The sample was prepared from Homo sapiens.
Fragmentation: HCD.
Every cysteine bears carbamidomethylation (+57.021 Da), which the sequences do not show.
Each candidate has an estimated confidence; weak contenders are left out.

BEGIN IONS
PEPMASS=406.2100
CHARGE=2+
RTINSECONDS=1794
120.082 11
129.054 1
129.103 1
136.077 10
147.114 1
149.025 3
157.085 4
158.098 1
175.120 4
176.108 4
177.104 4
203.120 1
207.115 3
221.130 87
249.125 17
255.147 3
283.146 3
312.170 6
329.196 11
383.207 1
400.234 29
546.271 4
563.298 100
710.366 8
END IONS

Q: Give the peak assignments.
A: [(175.120, "y1"), (329.196, "y3"), (400.234, "y4"), (563.298, "y5"), (710.366, "y6"), (249.125, "b2"), (255.147, "y2-NH3"), (312.170, "y3-NH3"), (383.207, "y4-NH3"), (546.271, "y5-NH3"), (221.130, "a2"), (120.082, "immonium F"), (136.077, "immonium Y")]

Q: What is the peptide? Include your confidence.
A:
1) TFYAGPR	90%

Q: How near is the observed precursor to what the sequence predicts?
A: +3.7 ppm, based on a calculated m/z of 406.2085.